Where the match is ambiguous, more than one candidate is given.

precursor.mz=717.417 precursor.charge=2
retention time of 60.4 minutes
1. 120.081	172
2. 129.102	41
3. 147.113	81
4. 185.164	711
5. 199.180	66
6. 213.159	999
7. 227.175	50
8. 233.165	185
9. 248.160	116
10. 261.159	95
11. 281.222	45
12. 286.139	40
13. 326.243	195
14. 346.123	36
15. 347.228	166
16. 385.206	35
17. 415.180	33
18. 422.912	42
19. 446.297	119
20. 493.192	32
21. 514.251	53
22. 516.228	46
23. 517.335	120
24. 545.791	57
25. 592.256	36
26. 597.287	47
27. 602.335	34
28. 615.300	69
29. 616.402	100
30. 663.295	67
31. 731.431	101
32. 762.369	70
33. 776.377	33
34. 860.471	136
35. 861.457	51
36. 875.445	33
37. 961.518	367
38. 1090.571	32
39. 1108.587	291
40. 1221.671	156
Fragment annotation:
* 147.113 = y1
* 248.160 = y2
* 347.228 = y3
* 446.297 = y4
* 517.335 = y5
* 616.402 = y6
* 731.431 = y7
* 860.471 = y8
* 961.518 = y9
* 1108.587 = y10
* 1221.671 = y11
* 213.159 = b2
* 326.243 = b3
* 129.102 = y1-H2O
* 1090.571 = y10-H2O
* 545.791 = y10-H2O^2+
* 602.335 = y11-H2O^2+
* 185.164 = a2
* 199.180 = internal LL-CO
* 227.175 = internal LL
* 233.165 = internal LF-CO
* 261.159 = internal LF
* 286.139 = internal DVA
* 346.123 = internal TED
* 385.206 = internal DVAV
* 415.180 = internal EDVA
* 493.192 = internal FTED
* 120.081 = immonium F
Possible sequences:
  VLLFTEDVAVVTK | 0.99
Molecular formula: C67H112N14O20
Matched intensity: 89%
Observed mass: 1432.819 Da

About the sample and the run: Species: Xenopus laevis. Proteins were digested with trypsin. The instrument used was Q Exactive Plus.